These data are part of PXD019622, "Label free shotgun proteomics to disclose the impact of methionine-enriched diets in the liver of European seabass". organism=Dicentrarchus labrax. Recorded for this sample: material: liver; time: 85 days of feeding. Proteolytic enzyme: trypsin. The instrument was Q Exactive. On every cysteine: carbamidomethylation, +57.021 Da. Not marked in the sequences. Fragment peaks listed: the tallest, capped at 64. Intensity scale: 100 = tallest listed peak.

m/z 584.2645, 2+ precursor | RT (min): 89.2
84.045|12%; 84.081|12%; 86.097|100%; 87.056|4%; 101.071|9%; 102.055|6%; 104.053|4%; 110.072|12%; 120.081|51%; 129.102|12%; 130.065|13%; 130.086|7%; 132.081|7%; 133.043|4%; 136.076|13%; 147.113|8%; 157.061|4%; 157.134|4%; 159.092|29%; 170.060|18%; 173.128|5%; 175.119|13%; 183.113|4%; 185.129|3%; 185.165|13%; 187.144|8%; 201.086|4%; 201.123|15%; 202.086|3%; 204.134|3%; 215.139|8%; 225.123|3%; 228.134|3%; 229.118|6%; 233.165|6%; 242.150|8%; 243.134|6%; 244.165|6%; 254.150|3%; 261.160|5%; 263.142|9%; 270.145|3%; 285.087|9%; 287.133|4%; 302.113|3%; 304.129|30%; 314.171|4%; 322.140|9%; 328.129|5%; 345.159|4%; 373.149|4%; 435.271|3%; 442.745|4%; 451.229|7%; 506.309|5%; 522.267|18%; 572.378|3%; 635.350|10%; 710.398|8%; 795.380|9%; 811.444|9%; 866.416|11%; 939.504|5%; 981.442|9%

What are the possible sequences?
* WDACLAFER 99%

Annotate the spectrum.
- 84.05: immonium E-18
- 86.10: immonium L/I
- 102.06: immonium E
- 120.08: immonium F
- 133.04: immonium C(cam)
- 157.13: int(LA-28)
- 159.09: immonium W
- 175.12: y1
- 185.13: int(LA)
- 287.13: y2-17
- 302.11: b2
- 345.16: a3
- 373.15: b3
- 451.23: y3
- 522.27: y4
- 635.35: y5
- 795.38: y6
- 866.42: y7
- 981.44: y8

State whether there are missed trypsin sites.
None were missed.

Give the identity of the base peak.
mz=86.097; ion=immonium L/I; description=the immonium ion of leucine or isoleucine

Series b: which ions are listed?
b2 and b3.

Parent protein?
Sec1 family domain containing 2 (scfd2, A0A8C4NK80), residues 417 to 425.